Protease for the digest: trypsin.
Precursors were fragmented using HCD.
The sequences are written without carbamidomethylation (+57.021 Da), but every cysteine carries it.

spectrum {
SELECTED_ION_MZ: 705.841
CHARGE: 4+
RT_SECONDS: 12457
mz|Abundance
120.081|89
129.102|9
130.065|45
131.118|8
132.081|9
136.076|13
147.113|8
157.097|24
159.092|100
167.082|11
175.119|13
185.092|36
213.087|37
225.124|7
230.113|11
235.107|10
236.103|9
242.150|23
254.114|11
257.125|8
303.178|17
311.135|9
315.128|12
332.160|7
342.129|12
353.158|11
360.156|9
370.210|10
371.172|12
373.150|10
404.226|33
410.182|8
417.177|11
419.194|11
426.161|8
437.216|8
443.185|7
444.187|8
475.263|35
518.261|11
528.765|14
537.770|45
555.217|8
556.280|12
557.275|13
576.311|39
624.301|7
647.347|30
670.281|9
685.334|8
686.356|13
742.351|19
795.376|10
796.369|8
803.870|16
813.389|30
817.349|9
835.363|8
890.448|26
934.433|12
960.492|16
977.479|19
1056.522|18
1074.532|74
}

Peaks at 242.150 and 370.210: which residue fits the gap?
Here the gap is 128.060, a match for glutamine (Q) with its residue mass of 128.059.

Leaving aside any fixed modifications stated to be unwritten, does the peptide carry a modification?
Negative.

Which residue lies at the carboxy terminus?
Arginine, R.

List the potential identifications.
LQQADWAPDFGPSSFVPSWGATATGAR [0.99]

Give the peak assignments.
159.092 (imm W); 120.081 (imm F); 1074.532 (y11); 537.770 (y11(2+)); 576.311 (y6); 213.087 (int. PD); 185.092 (int. PS); 475.263 (y5); 404.226 (y4); 647.347 (y7); 813.389 (b7); 890.448 (y9); 157.097 (int. PS-CO); 242.150 (b2); 977.479 (y10); 742.351 (b6); 1056.522 (y11-H2O); 303.178 (y3); 528.765 (y11-H2O(2+)); 175.119 (y1); 686.356 (y8-H2O); 371.172 (int. PSW); 315.128 (int. QAD); 419.194 (int. PSSF); 167.082 (int. PS-H2O); 417.177 (int. PDFG); 353.158 (int. PSW-H2O); 230.113 (int. GAT); 518.261 (int. PSSFV); 373.150 (int. ADW); 370.210 (b3); 235.107 (int. SF); 795.376 (b7-H2O); 360.156 (int. PDF); 437.216 (y9-NH3(2+)); 444.187 (int. ADWA); 257.125 (int. QQ); 796.369 (b7-NH3); 225.124 (b2-NH3)

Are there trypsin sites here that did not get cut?
No.

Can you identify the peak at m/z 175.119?
The ion at m/z 175.119 is y1, corresponding to the last residue (R), charge 1+.

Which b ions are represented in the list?
b2, b3, b6 and b7.

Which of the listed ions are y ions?
y1, y3, y4, y5, y6, y7, y9, y10 and y11.